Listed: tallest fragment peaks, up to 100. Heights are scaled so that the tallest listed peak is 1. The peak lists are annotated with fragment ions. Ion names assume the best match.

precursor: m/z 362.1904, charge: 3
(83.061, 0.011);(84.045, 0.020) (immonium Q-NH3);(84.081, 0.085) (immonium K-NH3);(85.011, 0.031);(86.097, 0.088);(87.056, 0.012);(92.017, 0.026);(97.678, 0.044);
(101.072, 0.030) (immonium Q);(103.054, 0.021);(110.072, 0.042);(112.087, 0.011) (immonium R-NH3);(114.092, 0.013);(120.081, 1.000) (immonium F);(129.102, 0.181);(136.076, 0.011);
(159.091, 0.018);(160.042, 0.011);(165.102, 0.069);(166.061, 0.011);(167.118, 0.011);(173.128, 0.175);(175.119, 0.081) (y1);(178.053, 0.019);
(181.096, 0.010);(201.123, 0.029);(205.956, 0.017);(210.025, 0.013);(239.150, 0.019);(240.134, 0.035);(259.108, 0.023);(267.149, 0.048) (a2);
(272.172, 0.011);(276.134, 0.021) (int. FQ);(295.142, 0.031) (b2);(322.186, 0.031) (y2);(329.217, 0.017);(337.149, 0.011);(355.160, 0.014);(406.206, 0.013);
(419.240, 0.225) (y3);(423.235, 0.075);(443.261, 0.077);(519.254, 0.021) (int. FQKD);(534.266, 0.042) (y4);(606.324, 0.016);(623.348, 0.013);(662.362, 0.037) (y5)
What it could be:
  FFQKDPFR: near certain
Mods: none | Molecular formula: C53H73N13O12 | Calculated mass: 1083.5502 Da | Error: -0.7 ppm | Matched intensity: 59% | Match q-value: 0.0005 | Order not shown by the fragments: none

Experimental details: Species listed for the study: Leishmania tarentolae and Trypanosoma cruzi cruzi. The digesting enzyme was trypsin. Data were collected with HCD fragmentation on Q Exactive.